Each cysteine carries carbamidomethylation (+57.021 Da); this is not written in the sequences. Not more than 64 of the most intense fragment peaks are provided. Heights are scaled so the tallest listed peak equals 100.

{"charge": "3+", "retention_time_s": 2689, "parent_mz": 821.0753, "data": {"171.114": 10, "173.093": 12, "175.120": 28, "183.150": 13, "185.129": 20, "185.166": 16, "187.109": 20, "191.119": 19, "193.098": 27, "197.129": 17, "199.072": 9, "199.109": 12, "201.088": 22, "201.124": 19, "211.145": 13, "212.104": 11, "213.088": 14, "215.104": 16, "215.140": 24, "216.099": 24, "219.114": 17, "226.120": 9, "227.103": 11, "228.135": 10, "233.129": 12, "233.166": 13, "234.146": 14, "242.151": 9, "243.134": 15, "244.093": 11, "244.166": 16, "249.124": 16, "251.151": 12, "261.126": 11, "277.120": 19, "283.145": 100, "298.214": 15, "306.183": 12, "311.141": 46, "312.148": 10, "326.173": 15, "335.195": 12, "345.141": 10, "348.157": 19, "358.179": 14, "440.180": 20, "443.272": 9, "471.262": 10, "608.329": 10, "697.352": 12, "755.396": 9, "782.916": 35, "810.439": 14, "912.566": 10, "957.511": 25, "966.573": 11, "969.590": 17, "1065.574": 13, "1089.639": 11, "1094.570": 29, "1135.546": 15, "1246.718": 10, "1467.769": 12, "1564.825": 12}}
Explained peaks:
234.15: y2 +SK
335.20: y3 +T
697.35: y6 +NTF
810.44: y7 +L
957.51: y8 +F
1094.57: y9 +H
1467.77: y12 +PYI
1564.83: y13 +P
782.92: y13(2+)
311.14: b2 +YF
440.18: b3 +E
283.15: a2
345.14: internal-TNE
358.18: internal-PPY
471.26: internal-PPYI
755.40: internal-PPYIHF
Putative peptide: YFEITNEPPYIHFLNTFTSK (secure, 99%)
Mods: none; Formula: C118H165N25O33; Mass error: +1.6 ppm; Matched intensity: 35%; Backbone bonds with an ion: 10 of 19; Protein match: Coronin (CORO1B, H0VH34); Species: Cavia porcellus; Measured neutral mass: 2460.204 Da; Order not shown by the fragments: Y1-F2, I4-E7, P9-I11, N15-F17, S19-K20

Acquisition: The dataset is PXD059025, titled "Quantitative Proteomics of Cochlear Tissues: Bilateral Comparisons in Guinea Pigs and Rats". The study's record names Rattus norvegicus and Cavia porcellus. Proteins were subjected to digestion with trypsin. Instrument: Q Exactive (fragmentation by HCD).